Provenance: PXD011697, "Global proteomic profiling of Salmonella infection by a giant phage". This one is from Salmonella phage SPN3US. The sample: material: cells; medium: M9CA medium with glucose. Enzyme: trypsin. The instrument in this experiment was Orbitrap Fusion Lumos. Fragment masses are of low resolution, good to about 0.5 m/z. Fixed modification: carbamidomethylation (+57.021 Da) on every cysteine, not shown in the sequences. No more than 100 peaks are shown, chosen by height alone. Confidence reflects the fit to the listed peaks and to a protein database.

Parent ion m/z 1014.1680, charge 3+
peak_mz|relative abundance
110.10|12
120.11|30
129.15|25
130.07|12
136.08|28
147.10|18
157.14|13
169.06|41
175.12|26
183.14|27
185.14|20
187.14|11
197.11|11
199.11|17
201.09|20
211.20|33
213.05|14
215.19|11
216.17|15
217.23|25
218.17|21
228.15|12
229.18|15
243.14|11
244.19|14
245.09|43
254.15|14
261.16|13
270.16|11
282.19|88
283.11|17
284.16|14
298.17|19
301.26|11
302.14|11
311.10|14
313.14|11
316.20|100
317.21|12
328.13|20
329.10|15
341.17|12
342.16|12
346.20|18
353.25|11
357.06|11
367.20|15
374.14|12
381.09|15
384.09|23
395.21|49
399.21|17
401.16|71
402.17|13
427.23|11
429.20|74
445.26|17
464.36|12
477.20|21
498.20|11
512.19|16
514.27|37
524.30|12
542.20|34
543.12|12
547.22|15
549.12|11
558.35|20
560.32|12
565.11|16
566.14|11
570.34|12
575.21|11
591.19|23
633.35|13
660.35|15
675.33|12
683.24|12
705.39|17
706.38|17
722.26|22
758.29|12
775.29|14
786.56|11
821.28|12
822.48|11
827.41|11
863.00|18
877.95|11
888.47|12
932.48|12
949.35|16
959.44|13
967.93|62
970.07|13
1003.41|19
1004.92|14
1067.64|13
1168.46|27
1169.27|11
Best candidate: FPAIIYGGSEAPIAIELDHD[Dehydrated]QVMNMQAK
Probability correct: 0.40
Next best: FPAIIYGGSEAPIAIELD[Dehydrated]HDQVMNMQAK - 0.40; anything else - 0.20
The doubt is over which residue is modified.
Fragment assignments (top candidate):
147.10 y1
346.20 y3
477.20 y4
591.19 y5
722.26 y6
821.28 y7
949.35 y8
827.41 y14++
967.93 y17++
1003.41 y18++
1168.46 y22++
245.09 b2
316.20 b3
429.20 b4
542.20 b5
705.39 b6
201.09 y2-NH3
328.13 y3-H2O
524.30 b5-H2O
514.27 a5
863.00 y15++ or b17-H2O++
110.10 immonium H
120.11 immonium F
136.08 immonium Y
543.12 b5 isotope